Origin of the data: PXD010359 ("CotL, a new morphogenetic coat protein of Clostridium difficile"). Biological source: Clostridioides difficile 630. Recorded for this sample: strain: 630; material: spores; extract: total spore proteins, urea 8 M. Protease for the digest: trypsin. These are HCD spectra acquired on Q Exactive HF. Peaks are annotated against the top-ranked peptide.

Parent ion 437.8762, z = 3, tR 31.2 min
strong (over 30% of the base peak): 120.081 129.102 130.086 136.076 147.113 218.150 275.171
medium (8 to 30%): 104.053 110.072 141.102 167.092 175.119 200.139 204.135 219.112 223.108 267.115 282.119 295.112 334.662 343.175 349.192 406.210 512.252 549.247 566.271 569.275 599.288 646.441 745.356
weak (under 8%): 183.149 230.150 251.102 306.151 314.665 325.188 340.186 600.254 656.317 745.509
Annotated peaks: 147.113 is y1 | 218.150 is y2 | 349.192 is y3 | 512.252 is y4 | 599.288 is y5 | 566.271 is b5 | 129.102 is y1-H2O | 130.086 is y1-NH3 | 200.139 is y2-H2O | 549.247 is b5-NH3 | 230.150 is a2 | 656.317 is prec++ | 223.108 is internal-SY-CO | 251.102 is internal-SY | 267.115 is internal-YM-CO | 282.119 is internal-SHG | 295.112 is internal-YM | 104.053 is immonium M | 110.072 is immonium H | 120.081 is immonium F | 136.076 is immonium Y
First choice: (cam)-LSHGNFSYMAK
Assignment confidence: low
Close rivals: LSH(cam)GNFSYMAK (very low)
The peaks do not settle the modification site.
Observed mass: 1310.607 Da